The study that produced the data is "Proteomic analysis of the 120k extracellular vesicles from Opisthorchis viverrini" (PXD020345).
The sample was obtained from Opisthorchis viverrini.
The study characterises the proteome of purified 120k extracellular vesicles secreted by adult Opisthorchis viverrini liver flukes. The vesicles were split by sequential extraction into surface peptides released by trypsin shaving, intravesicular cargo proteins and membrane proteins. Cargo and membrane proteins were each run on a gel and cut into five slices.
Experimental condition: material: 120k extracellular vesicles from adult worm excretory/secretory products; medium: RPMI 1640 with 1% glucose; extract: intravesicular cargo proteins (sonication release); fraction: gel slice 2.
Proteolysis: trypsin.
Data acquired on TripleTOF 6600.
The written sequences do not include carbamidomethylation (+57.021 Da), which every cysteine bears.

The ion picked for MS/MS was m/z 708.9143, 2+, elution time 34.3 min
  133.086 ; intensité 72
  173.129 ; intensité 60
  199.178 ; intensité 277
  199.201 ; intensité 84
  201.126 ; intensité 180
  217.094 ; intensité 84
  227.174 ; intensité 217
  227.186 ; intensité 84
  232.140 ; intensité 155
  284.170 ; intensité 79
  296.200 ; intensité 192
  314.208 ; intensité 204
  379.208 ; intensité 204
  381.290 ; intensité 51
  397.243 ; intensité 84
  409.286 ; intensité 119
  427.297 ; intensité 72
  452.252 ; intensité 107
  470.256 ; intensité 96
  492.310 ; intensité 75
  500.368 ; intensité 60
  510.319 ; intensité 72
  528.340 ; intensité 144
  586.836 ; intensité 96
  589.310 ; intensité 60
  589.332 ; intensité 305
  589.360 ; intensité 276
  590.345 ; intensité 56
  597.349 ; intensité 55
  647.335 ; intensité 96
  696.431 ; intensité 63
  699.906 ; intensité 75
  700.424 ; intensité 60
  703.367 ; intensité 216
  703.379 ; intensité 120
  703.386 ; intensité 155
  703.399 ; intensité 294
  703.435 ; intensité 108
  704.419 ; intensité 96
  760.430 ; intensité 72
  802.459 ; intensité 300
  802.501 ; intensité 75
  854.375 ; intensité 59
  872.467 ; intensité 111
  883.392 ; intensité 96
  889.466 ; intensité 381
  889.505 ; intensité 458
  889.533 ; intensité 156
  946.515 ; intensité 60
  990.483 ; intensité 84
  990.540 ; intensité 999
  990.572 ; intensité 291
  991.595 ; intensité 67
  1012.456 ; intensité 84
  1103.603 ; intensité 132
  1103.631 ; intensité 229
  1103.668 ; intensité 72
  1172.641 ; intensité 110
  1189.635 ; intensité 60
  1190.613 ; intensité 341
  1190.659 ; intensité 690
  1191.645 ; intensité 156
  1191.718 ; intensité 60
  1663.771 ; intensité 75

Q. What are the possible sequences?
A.
- LLSLTSVNPIFGR, confident

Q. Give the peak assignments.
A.
173.129: LS-CO internal
199.178: a2
201.126: LS internal
227.174: b2
232.140: y2
296.200: b3-H2O
314.208: b3
379.208: y3
409.286: b4-H2O
427.297: b4
510.319: b5-H2O
528.340: b5
586.836: y11-H2O^2+
589.332: y5
590.345: y5 iso1
597.349: b6-H2O
696.431: b7-H2O
699.906: p-H2O^2+
700.424: p-NH3^2+
703.386: y6
802.459: y7
872.467: y8-NH3
889.505: y8
990.540: y9
1103.631: y10
1172.641: y11-H2O
1190.659: y11
1191.645: y11 iso1

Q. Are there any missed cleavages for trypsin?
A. Missed cleavages: none.

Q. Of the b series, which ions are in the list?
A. b2, b3, b4 and b5.

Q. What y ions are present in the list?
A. y2, y3, y5, y6, y7, y8, y9, y10 and y11.

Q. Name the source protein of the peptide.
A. Amidase domain-containing protein (T265_08816, A0A075A737), residues 236 to 248.